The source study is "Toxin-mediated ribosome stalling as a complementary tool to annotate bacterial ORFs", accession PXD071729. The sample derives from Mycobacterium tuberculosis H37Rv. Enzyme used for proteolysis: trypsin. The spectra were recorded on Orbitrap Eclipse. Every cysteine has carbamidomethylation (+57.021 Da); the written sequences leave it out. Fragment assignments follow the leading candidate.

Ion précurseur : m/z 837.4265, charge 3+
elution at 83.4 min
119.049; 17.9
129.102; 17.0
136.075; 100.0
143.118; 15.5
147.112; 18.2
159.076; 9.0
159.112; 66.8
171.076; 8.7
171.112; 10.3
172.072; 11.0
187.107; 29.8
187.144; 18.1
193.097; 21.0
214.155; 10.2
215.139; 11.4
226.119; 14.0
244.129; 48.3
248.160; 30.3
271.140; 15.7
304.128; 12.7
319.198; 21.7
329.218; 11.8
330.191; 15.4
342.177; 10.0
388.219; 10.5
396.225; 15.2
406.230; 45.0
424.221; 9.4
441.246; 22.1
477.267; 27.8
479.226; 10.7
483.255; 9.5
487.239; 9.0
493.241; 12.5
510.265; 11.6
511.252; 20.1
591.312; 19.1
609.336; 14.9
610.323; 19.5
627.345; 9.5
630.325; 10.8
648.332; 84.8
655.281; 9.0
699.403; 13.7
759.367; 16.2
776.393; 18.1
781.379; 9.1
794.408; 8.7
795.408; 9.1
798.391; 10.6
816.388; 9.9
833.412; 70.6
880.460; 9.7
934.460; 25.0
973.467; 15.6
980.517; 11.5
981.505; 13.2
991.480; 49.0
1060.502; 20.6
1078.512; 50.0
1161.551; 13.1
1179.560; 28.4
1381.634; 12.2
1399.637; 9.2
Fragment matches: y1 147.11 | y2 248.16 | y3 319.20 | y4 406.23 | y5 477.27 | y6 591.31 | y7 648.33 | y8 776.39 | y9 833.41 | y10 934.46 | y11 991.48 | y12 1078.51 | y13 1179.56 | y15 1399.64 | b2 187.11 | b3 244.13 | b7 627.35 | y1-H2O 129.10 | y4-H2O 388.22 | y7-H2O 630.33 | y8-NH3 759.37 | y9-NH3 816.39 | y11-H2O 973.47 | y11-H2O 2+ 487.24 | y12-H2O 1060.50 | y13-H2O 1161.55 | y15-H2O 1381.63 | y17-H2O 2+ 798.39 | b3-H2O 226.12 | b5-H2O 396.23 | b6-H2O 510.27 | b6-NH3 511.25 | b7-H2O 609.34 | b7-NH3 610.32 | b9-NH3 781.38 | b10-NH3 880.46 | b11-H2O 980.52 | b11-NH3 981.51 | a2 159.11 | int(GL-CO) 143.12 | int(GT) 159.08 | int(GL) 171.11 | int(GN) 172.07 | int(TL-CO) 187.14 | int(TL) 215.14 | int(GNV) 271.14 | int(GLGN) 342.18 | Imm-Y 136.08
Ranking:
1. SVGLGNVNGVTLGYTSGTGQGNASATK 0.90
PTMs: none
Error: +6.7 ppm
Share of listed intensity explained: 85%
Cleavages seen: 17 of 26
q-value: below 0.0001
Species: Mycobacterium tuberculosis
Measured neutral mass: 2509.258 Da
Order taken from the database: S1-V2, L4-V7, N8-L12, G13-Y14